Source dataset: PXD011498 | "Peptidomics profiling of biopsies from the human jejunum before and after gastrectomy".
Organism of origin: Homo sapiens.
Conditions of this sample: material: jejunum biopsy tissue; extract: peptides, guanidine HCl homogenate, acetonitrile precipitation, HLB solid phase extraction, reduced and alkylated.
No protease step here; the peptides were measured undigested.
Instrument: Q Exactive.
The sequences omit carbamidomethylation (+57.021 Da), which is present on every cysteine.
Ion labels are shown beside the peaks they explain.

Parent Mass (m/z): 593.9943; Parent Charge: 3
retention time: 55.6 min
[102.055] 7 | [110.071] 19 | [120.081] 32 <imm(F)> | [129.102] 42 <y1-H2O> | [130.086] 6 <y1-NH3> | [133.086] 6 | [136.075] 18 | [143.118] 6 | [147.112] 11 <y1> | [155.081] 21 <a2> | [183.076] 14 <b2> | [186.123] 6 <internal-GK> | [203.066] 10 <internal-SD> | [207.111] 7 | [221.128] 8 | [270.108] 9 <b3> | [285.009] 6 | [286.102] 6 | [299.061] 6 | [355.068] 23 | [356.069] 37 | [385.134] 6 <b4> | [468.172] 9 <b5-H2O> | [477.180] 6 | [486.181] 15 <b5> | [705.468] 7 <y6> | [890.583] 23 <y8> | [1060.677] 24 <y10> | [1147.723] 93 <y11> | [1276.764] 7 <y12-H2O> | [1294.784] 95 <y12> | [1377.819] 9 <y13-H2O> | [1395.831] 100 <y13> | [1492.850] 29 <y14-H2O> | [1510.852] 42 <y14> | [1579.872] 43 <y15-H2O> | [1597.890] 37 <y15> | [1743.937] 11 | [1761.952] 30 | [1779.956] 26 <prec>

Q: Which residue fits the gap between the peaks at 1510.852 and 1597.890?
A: Spacing 87.038 -> serine (S), residue mass 87.032.

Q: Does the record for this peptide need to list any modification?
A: Yes, cyclisation to pyroglutamate on the N-terminus.

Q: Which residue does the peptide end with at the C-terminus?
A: Lysine, K.

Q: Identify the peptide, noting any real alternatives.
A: (-17.03)-QASDTFSGIGKKFGLLK
Confidence: secure

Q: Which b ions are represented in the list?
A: b2, b3, b4 and b5.